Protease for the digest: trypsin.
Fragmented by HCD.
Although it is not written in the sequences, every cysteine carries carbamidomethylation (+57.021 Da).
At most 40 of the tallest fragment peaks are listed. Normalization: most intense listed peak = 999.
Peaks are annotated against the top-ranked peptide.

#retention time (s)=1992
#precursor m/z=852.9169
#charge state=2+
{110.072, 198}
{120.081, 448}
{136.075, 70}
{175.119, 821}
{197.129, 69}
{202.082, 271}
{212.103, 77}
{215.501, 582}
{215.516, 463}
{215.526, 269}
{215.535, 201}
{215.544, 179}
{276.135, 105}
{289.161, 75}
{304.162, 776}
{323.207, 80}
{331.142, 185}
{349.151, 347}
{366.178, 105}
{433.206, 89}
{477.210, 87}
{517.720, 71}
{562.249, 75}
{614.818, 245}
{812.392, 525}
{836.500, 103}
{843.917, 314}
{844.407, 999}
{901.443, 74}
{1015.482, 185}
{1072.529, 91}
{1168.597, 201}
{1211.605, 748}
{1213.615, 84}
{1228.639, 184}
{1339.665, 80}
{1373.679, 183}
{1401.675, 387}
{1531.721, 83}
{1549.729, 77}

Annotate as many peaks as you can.
mz,ion
175.119,y1 +R
304.162,y2 +E
433.206,y3 +E
562.249,y4 +E
1228.639,y10
614.818,y10++
202.082,b2 +NS
349.151,b3 +F
477.210,b4 +Q
1401.675,b12
901.443,y7-NH3
1015.482,y8-NH3
1211.605,y10-NH3
1339.665,y11-NH3
331.142,b3-H2O
1373.679,a12
843.917,p-H2O++
844.407,p-NH3++
197.129,int PV
276.135,int FQ
120.081,F immonium

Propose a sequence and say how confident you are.
NSFQPVNSLREEER
ID confidence: 99%

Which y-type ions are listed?
y1, y2, y3, y4 and y10.

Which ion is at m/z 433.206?
m/z 433.206: y3, the last 3 residues (EER), charge 1+.